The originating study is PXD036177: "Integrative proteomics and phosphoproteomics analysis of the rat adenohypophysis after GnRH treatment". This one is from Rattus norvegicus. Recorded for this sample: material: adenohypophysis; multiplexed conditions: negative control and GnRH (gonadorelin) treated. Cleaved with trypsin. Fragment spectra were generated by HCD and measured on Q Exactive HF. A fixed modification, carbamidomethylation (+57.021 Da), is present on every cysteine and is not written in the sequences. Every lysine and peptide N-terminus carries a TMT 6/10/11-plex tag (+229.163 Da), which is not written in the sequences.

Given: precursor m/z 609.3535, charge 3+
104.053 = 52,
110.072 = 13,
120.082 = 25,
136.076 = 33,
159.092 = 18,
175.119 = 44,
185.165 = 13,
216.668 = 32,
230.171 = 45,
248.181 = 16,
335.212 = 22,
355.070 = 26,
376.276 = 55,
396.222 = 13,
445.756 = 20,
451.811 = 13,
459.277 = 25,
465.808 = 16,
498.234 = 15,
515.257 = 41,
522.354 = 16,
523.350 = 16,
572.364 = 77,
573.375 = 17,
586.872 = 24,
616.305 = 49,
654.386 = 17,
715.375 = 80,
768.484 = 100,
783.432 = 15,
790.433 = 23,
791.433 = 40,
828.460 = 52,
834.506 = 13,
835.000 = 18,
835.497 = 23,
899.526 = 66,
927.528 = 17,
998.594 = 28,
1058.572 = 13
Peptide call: TQLPVMVIVTPQDR
Estimated confidence: 99%
Modified residues: only the fixed ones; Molecular formula: C78[13C]4H141N20[15N]O23S; Precursor error: +2.9 ppm; Precursor neutral mass: 1825.039 Da; Residues the ladder does not order: T1-Q2, P4-V5, P11-D13
Ion assignments:
mz,ion
104.053,immonium M
175.119,y1
230.171,whole tag
459.277,b2
498.234,y4-NH3
515.257,y4
572.364,b3
616.305,y5
715.375,y6
768.484,b5
828.460,y7
899.526,b6
927.528,y8
998.594,b7
1058.572,y9